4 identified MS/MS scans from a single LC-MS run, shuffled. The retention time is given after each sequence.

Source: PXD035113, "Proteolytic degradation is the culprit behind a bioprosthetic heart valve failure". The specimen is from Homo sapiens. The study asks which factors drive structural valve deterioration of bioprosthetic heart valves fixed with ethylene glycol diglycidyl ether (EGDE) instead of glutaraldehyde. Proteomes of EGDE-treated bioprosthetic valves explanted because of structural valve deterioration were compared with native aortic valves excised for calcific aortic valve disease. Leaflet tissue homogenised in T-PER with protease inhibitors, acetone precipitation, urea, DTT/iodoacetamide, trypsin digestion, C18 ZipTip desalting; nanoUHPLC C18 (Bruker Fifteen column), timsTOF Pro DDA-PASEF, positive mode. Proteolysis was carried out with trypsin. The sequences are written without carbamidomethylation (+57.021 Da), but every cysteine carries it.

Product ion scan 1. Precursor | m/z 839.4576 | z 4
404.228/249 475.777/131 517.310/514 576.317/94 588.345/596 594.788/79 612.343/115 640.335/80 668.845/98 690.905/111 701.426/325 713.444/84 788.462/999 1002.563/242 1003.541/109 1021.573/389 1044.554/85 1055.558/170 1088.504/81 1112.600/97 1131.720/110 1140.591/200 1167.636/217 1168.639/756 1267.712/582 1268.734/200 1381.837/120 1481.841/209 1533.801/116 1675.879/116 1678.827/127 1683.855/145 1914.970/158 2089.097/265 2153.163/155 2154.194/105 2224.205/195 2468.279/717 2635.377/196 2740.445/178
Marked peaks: 404.228 -> y3 +TQR | 517.310 -> y4 +L | 588.345 -> y5 +A | 701.426 -> y6 +L | 788.462 -> y7 +S | 1002.563 -> y9 +DV | 1044.554 -> y20(2+) | 1167.636 -> y22(2+) +FV | 612.343 -> b5 | 475.777 -> b8(2+) +PQI | 1021.573 -> b9 +A | 1168.639 -> b10 +F | 1267.712 -> b11 +V | 690.905 -> b12(2+) +I | 1481.841 -> b13 +T | 2154.194 -> b20 | 2468.279 -> b23 +AQD | 1112.600 -> y10-H2O | 576.317 -> b10-NH3(2+)
Call: LDQRVPQIAFVITGGKSVEDAQDVSLALTQR
P(correct): 0.99
Elution time: 38.3 minutes

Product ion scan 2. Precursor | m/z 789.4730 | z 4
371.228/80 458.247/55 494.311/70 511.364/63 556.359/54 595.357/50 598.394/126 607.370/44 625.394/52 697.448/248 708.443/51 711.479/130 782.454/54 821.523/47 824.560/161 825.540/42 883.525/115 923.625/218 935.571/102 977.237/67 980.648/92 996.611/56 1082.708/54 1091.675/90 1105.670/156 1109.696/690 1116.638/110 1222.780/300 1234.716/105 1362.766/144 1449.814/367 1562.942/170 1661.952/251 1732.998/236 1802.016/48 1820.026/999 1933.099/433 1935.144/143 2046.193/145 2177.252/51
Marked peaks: 494.311 -> y4 | 595.357 -> y5 +T | 708.443 -> y6 +L | 821.523 -> y7 +I | 935.571 -> y8 +N | 1105.670 -> y10 +GI | 1234.716 -> y11 +E | 1362.766 -> y12 +Q | 1449.814 -> y13 +S | 1661.952 -> y15 +VL | 1732.998 -> y16 +A | 1820.026 -> y17 +S | 1933.099 -> y18 +L | 2046.193 -> y19 +I | 1116.638 -> y21(2+) +GE | 598.394 -> b6 | 711.479 -> b7 +L | 824.560 -> b8 +L | 923.625 -> b9 +V | 980.648 -> b10 +G | 1109.696 -> b11 +E | 1222.780 -> b12 +I | 1802.016 -> y17-H2O | 1091.675 -> b11-H2O | 371.228 -> internal LSAV
Call: ILSVKGLLVGEILSAVLSQEGINILTHLPK
P(correct): 0.99
Elution time: 47.4 minutes

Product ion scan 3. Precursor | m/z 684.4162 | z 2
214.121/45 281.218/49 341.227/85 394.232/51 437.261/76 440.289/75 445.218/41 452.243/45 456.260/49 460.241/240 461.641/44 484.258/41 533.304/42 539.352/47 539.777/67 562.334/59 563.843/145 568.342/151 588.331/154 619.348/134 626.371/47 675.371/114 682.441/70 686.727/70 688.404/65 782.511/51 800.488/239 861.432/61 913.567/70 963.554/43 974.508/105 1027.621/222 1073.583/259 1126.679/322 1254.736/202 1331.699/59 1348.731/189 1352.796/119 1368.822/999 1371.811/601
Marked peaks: 460.241 -> y4 | 588.331 -> y5 +K | 800.488 -> y7 +LV | 913.567 -> y8 +L | 1027.621 -> y9 +N | 1126.679 -> y10 +V | 563.843 -> y10(2+) | 1254.736 -> y11 +Q | 568.342 -> b5
Call: LQVNLLVKPSEK
P(correct): 0.99
Elution time: 22.3 minutes

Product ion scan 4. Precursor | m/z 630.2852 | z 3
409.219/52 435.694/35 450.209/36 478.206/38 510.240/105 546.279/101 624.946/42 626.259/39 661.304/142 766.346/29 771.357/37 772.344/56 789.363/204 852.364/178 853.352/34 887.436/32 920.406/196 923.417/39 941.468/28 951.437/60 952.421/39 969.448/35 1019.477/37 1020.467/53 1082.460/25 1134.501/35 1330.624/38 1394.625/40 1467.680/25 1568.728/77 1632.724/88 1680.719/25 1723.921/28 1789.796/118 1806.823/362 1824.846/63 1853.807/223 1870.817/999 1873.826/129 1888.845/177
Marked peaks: 409.219 -> y3 +FSR | 546.279 -> y4 +H | 661.304 -> y5 +D | 789.363 -> y6 +Q | 920.406 -> y7 +M | 1019.477 -> y8 +V | 510.240 -> y8(2+) | 1134.501 -> y9 +D | 1394.625 -> y11 +M[+15.9949]L | 766.346 -> y12(2+) +H | 1632.724 -> y13 +T | 435.694 -> b7(2+) | 969.448 -> b8 +V | 771.357 -> y6-H2O | 772.344 -> y6-NH3 | 1330.624 -> y11-CH4SO | 1467.680 -> y12-CH4SO | 1568.728 -> y13-CH4SO | 478.206 -> b4-NH3 | 852.364 -> b7-H2O | 853.352 -> b7-NH3 | 951.437 -> b8-H2O | 952.421 -> b8-NH3 | 1888.845 -> parent
Call: QQTHM[+15.9949]LDVMQDHFSR
P(correct): 0.99
Elution time: 17.1 minutes